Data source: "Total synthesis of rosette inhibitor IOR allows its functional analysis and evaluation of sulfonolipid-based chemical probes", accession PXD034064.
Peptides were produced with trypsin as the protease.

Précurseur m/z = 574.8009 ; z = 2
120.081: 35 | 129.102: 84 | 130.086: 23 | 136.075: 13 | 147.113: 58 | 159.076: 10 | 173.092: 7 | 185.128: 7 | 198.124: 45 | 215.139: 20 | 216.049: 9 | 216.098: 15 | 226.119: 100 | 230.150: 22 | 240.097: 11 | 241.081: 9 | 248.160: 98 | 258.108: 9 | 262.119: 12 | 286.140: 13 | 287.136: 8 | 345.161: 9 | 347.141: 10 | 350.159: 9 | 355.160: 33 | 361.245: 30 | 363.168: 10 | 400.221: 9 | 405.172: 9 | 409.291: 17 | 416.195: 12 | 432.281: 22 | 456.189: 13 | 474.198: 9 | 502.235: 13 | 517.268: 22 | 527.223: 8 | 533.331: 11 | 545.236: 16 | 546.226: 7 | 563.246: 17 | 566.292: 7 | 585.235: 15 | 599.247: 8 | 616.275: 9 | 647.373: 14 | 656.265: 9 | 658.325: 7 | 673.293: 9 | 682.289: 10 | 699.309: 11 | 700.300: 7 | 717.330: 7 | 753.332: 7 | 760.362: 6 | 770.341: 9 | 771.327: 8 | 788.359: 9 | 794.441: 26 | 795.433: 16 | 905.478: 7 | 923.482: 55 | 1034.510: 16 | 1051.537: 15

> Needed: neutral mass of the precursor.
M = (m/z − 1.00728) × 2 = 1147.587 Da.

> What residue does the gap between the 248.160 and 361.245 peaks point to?
The step is 113.085; leucine or isoleucine (L/I) has residue mass 113.084 and matches it.

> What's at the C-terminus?
Lysine (K).

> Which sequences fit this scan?
PQEFNTAITK
Confidence in the match: very strong, 99%

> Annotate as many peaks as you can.
F immonium 120.081; y1-H2O 129.102; y1-NH3 130.086; y1 147.113; int TA 173.092; int AI 185.128; a2 198.124; int IT 215.139; int NT 216.098; b2 226.119; y2-H2O 230.150; int QE-H2O 240.097; y2 248.160; int QE 258.108; int FN 262.119; int NTA 287.136; b3 355.160; y3 361.245; int FNT 363.168; int NTAI 400.221; y4 432.281; b4 502.235; y9-H2O^2 517.268; y5 533.331; p-NH3^2 566.292; b5-NH3 599.247; b5 616.275; y6 647.373; b6-H2O 699.309; b6-NH3 700.300; b6 717.330; a7 760.362; b7-H2O 770.341; b7-NH3 771.327; b7 788.359; y7 794.441; y8-H2O 905.478; y8 923.482; y9-NH3 1034.510; y9 1051.537

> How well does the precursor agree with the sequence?
The computed m/z is 574.8009; the error is therefore -0.1 ppm.

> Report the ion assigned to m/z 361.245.
The signal at m/z 361.245 corresponds to y3, namely the last 3 residues (ITK), charge 1+.

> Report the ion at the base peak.
The ion b2 gives the peak at m/z 226.119; it corresponds to the first 2 residues (PQ), charge 1+.